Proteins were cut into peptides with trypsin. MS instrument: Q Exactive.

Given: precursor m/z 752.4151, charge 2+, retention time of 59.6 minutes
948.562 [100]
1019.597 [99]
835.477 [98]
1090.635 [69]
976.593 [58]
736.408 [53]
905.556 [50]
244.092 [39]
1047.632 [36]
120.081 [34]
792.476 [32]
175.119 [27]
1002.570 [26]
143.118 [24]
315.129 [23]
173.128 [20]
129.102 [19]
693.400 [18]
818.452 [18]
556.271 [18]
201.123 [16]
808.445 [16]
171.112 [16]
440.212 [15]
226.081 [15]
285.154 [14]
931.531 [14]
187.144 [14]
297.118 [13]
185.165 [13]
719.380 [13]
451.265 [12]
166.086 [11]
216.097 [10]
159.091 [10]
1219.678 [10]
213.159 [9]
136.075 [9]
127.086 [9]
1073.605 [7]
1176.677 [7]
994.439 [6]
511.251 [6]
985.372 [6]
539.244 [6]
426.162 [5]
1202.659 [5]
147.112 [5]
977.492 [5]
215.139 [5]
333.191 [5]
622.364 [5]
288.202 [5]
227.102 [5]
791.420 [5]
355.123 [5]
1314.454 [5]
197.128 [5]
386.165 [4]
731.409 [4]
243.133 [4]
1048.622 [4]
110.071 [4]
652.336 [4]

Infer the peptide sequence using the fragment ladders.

The neutral mass calculated from the precursor m/z 752.4151 and charge 2+ is 1502.816 Da.

y series, reading in from the C-terminus, initial value water plus a proton (19.018):
y1 175.119: +156.101 = R
y2 288.202: +113.083 = L/I
y3 451.265: +163.063 = Y
y4 622.364: +171.099 = K(+43.01)
y5 736.408: +114.044 = N
y6 835.477: +99.069 = V
y7 948.562: +113.085 = L/I
y8 1019.597: +71.035 = A
y9 1090.635: +71.038 = A
y10 1219.678: +129.043 = E
Subtract the last y ion from the whole peptide (MH+): 284.14 = maybe F + H, or Q + R; order not shown

We read the b series from the N-terminus, starting from a proton (1.007):
b2 171.112: +170.105 = maybe A + V, or G + L/I; order not shown
b3 285.154: +114.042 = N
b(n) 556.271: +271.117 = maybe D + R; order not shown

Result: <gap 170.105>NEAALVNK(+43.01)YLR, incomplete where a mass is shown. Read L as L or I.

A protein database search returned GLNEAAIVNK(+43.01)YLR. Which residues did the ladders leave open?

170.105: GL, 170.106 by calculation
The whole peptide comes to 1502.821 Da, against 1502.816 measured.

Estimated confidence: fairly high, 90%
Peak assignments: 175.12 = y1, 288.20 = y2, 451.27 = y3, 622.36 = y4, 736.41 = y5, 835.48 = y6, 948.56 = y7, 1019.60 = y8, 1090.64 = y9, 1219.68 = y10, 171.11 = b2, 285.15 = b3, 556.27 = b6, 719.38 = y5-NH3, 818.45 = y6-NH3, 931.53 = y7-NH3, 1002.57 = y8-NH3, 1073.61 = y9-NH3, 1202.66 = y10-NH3, 539.24 = b6-NH3, 143.12 = a2, 185.17 = internal IV-CO, 213.16 = internal IV, 216.10 = internal NE-CO, 226.08 = internal NE-H2O, 244.09 = internal NE, 297.12 = internal NEA-H2O, 315.13 = internal NEA, 386.17 = internal NEAA, 136.08 = immonium Y